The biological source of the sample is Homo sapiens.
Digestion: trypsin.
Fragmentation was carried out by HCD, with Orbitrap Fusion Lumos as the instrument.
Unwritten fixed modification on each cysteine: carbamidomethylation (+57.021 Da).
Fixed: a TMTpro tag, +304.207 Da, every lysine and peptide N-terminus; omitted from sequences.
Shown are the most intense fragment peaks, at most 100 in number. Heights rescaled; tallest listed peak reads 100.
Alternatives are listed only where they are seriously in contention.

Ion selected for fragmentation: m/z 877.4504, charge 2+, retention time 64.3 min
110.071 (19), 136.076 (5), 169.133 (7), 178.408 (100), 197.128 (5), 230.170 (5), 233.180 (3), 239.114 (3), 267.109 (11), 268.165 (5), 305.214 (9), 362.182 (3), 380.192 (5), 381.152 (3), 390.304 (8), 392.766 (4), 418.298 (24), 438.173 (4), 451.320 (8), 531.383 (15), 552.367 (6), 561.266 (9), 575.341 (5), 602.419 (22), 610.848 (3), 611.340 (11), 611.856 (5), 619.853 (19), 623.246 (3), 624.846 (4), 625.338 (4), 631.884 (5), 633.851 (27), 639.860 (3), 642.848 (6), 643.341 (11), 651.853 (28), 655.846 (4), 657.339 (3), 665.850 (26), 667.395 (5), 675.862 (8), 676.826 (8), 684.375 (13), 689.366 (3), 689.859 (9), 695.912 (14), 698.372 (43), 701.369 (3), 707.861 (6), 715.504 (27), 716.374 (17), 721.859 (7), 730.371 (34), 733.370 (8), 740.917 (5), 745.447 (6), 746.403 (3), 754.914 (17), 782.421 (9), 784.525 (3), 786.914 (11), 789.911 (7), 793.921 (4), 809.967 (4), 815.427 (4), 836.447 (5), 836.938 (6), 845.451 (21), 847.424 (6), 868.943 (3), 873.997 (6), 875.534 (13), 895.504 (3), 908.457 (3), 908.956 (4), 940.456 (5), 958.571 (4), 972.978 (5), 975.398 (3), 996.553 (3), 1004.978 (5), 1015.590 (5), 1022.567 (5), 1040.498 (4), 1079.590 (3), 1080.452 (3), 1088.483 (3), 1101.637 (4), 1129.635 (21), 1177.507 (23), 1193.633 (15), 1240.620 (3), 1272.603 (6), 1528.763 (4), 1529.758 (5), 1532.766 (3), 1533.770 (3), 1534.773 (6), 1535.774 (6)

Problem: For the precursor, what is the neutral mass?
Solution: It is 1752.886 Da, since (m/z − 1.00728) × 2 gives that value.

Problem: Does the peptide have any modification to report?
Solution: Yes. What should be reported: oxidation on M6.

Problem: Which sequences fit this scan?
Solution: ILALCM[Oxidation]GNHELY (0.99)

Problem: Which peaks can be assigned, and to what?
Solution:
110.071  immonium H
136.076  immonium Y
305.214  tag ion
362.182  internal HEL-H2O
380.192  internal HEL
381.152  internal NHE
390.304  a1
418.298  b1
438.173  internal GNHE
531.383  b2
561.266  y4
602.419  b3
657.339  b9-NH3^2+
665.850  b9^2+
715.504  b4
721.859  b10-NH3^2+
730.371  b10^2+
786.914  b11^2+
845.451  precursor-CH4SO^2+
868.943  precursor-NH3^2+
875.534  b5
958.571  b6-CH4SO
975.398  y8-CH4SO
1015.590  b7-CH4SO
1022.567  b6
1079.590  b7
1088.483  y9-CH4SO
1129.635  b8-CH4SO
1193.633  b8
1272.603  y11-CH4SO

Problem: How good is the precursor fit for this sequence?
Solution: -0.1 ppm, based on a calculated m/z of 877.4505.

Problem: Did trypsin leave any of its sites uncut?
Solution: The peptide contains none.

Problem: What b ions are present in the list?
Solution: b1, b2, b3, b4, b5, b6, b7, b8, b9, b10 and b11.

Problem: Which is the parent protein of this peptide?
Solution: Moesin (MSN, P26038), residues 280 to 291 (other genes whose proteins hold it: 1).